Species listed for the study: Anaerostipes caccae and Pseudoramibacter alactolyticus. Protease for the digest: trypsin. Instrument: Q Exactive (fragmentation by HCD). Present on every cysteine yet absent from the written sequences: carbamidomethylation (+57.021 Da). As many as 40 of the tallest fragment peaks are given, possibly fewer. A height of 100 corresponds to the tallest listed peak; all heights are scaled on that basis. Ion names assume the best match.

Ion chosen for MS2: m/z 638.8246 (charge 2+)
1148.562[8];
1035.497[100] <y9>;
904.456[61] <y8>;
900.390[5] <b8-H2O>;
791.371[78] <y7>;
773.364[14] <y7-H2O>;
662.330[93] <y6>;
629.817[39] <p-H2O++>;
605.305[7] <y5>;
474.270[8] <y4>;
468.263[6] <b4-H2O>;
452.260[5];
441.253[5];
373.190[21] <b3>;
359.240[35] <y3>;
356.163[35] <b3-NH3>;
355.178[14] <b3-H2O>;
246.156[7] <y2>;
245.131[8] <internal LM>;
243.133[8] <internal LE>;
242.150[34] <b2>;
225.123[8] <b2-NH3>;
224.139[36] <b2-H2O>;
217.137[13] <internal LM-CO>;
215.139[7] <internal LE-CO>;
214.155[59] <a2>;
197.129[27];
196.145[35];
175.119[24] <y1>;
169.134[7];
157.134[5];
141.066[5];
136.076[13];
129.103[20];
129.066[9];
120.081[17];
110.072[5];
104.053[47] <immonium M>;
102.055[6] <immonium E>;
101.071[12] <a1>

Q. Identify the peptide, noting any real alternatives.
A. QLMLEGMDIAR, probability 99%

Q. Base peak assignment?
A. m/z 1035.497 is assigned as y9, that is, the last 9 residues (MLEGMDIAR), charge 1+.